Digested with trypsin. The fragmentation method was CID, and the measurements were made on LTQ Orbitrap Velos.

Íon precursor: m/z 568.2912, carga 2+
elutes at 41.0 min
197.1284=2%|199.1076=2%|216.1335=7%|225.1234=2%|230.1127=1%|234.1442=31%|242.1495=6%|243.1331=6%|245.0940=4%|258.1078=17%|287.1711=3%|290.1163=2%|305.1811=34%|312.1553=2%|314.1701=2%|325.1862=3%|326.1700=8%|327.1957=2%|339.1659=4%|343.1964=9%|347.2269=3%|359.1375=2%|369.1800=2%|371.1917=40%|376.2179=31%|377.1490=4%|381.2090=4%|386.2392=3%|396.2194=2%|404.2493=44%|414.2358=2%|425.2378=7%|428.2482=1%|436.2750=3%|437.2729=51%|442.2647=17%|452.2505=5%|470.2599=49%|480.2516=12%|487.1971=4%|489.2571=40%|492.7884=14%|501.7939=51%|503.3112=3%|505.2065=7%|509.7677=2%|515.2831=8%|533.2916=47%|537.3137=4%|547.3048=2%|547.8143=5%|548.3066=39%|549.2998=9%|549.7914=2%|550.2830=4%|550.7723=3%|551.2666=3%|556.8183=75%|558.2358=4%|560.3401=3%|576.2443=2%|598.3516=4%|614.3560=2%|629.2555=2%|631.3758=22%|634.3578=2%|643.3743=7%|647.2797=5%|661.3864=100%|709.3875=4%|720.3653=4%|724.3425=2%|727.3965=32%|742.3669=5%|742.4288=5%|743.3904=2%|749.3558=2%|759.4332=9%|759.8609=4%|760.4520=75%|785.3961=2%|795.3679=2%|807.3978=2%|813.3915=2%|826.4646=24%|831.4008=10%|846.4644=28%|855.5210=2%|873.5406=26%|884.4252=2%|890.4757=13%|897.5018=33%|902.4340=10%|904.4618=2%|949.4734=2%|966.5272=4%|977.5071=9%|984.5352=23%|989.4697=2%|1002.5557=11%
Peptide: SAMSQAAIAASK (0.99)
Modifications: none | Elemental formula: C46H82N14O17S | Matched intensity: 24% | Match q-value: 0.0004 | Order taken from the database: S1-A2
Interpreted peaks:
m/z 216.1335: y2-18
m/z 230.1127: internal-AAS
m/z 234.1442: y2
m/z 287.1711: y3-18
m/z 290.1163: b3
m/z 305.1811: y3
m/z 343.1964: internal-IAAS
m/z 359.1375: b4-18
m/z 376.2179: y4
m/z 377.1490: b4
m/z 480.2516: y10-18(2+)
m/z 487.1971: b5-18
m/z 489.2571: y10(2+)
m/z 505.2065: b5
m/z 558.2358: b6-18
m/z 560.3401: y6
m/z 576.2443: b6
m/z 631.3758: y7
m/z 647.2797: b7
m/z 759.4332: y8
m/z 813.3915: b9-18
m/z 831.4008: b9
m/z 846.4644: y9
m/z 884.4252: b10-18
m/z 902.4340: b10
m/z 977.5071: y10
m/z 989.4697: b11